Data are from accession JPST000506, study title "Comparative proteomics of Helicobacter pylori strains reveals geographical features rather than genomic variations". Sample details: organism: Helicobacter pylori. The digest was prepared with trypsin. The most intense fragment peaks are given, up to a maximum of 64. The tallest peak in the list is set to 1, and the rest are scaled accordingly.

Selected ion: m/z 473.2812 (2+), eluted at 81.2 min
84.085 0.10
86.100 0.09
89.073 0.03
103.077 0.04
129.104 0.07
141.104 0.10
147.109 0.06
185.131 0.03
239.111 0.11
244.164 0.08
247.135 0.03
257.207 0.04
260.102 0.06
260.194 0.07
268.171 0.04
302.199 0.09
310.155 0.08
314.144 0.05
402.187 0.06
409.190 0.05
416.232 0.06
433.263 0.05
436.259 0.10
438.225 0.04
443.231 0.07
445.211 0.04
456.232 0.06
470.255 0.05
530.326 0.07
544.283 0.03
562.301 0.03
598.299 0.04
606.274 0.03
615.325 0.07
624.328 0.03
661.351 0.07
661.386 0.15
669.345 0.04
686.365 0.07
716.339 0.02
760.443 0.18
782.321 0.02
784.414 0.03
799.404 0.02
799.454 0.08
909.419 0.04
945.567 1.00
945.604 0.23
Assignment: (cam)-KVMQAALK
ID confidence: fair, 65%
Alternative assignments: K(cam)VMQAALK [speculative, 25%]
Localization is not certain.
From protein: Small ribosomal subunit protein uS3 (rpsC, P56010)
Position in protein: 136-143
Protein's organism: Helicobacter pylori
Peak annotations for the first candidate:
84.085 0.10 none
86.100 0.09 none
89.073 0.03 none
103.077 0.04 none
129.104 0.07 y(1)-H2O
141.104 0.10 none
147.109 0.06 none
185.131 0.03 none
239.111 0.11 none
244.164 0.08 none
247.135 0.03 none
257.207 0.04 none
260.102 0.06 none
260.194 0.07 y(2)
268.171 0.04 none
302.199 0.09 none
310.155 0.08 none
314.144 0.05 none
402.187 0.06 none
409.190 0.05 none
416.232 0.06 b(3)
433.263 0.05 none
436.259 0.10 none
438.225 0.04 none
443.231 0.07 none
445.211 0.04 none
456.232 0.06 none
470.255 0.05 none
530.326 0.07 y(5)
544.283 0.03 b(4)
562.301 0.03 none
598.299 0.04 b(5)-NH3
606.274 0.03 none
615.325 0.07 b(5)
624.328 0.03 none
661.351 0.07 none
661.386 0.15 none
669.345 0.04 b(6)-NH3
686.365 0.07 b(6)
716.339 0.02 none
760.443 0.18 y(7)
782.321 0.02 none
784.414 0.03 none
799.404 0.02 none
799.454 0.08 b(7)
909.419 0.04 none
945.567 1.00 none
945.604 0.23 none